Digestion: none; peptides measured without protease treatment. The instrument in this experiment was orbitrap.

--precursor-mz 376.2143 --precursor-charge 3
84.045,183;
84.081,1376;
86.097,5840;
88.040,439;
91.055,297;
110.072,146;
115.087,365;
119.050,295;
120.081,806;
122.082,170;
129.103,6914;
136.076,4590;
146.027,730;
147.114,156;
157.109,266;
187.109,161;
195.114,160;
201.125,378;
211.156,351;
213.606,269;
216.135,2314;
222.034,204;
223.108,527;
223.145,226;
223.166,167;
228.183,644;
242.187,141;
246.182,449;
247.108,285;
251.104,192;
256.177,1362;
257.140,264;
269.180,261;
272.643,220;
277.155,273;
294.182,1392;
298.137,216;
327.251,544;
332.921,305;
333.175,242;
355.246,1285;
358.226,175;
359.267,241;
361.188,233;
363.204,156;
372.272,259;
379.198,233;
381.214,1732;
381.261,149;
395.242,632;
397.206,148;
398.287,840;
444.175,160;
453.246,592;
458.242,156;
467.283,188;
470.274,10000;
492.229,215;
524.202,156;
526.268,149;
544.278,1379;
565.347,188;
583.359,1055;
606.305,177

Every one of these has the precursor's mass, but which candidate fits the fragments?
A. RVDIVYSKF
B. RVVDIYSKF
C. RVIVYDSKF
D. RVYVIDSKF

(B)
Match counts for b and y ions: 6 for A, 8 for B, 3 for C and 3 for D.

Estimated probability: 99%
Matched peaks: immonium K-NH3 = 84.08 | immonium L/I = 86.10 | immonium D = 88.04 | immonium F = 120.08 | immonium Y = 136.08 | internal SK = 216.14 | internal YS-CO = 223.11 | a2 = 228.18 | internal YS = 251.10 | b2 = 256.18 | y4^2+ = 272.64 | y2-NH3 = 277.16 | y2 = 294.18 | a3 = 327.25 | b3 = 355.25 | internal YSK-H2O = 361.19 | y3-H2O = 363.20 | internal YSK = 379.20 | y3 = 381.21 | b4-NH3 = 453.25 | b4 = 470.27 | y4-H2O = 526.27 | y4 = 544.28 | b5-H2O = 565.35 | b5 = 583.36